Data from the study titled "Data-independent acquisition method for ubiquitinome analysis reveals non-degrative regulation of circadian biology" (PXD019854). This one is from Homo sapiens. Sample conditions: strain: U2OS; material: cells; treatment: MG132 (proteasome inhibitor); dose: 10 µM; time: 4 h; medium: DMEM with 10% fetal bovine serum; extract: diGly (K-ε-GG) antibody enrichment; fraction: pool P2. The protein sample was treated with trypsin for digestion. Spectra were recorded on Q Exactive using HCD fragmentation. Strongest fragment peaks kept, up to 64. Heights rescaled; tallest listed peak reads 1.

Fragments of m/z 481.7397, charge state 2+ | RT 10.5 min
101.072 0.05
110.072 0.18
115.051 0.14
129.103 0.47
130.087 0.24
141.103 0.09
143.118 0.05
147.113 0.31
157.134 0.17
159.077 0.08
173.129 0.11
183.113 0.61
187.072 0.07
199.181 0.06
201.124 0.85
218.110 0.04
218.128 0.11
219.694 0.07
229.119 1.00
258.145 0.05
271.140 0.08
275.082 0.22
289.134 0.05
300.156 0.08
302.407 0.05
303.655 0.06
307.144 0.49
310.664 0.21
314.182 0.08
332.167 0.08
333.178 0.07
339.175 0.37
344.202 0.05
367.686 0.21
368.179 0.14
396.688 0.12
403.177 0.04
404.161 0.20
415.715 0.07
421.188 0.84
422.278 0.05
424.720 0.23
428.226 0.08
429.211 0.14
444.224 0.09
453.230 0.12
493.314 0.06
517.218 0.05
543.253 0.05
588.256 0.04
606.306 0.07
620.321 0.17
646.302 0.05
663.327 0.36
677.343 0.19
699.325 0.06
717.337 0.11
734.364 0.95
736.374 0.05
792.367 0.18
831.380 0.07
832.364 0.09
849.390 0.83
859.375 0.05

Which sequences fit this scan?
LDAK(+114.04)NC(+57.02)K (almost certain)

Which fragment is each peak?
  229.12 b2
  734.36 y5
  201.12 a2
  421.19 y3
  849.39 y6
  307.14 y2
  129.10 y1-H2O
  663.33 y4
  147.11 y1
  130.09 y1-NH3
  275.08 internal NC(+57.02)
  367.69 y5++
  404.16 y3-NH3
  429.21 internal DAK(+114.04)
  717.34 y5-NH3
  832.36 y6-NH3
  332.17 y4++
  159.08 internal DA-CO
  428.23 internal AK(+114.04)N
  300.16 b3
  314.18 internal AK(+114.04)
  187.07 internal DA
  831.38 y6-H2O
  289.13 y2-H2O
  646.30 y4-NH3
  517.22 internal K(+114.04)NC(+57.02)
  543.25 internal DAK(+114.04)N
  588.26 internal AK(+114.04)NC(+57.02)
  403.18 y3-H2O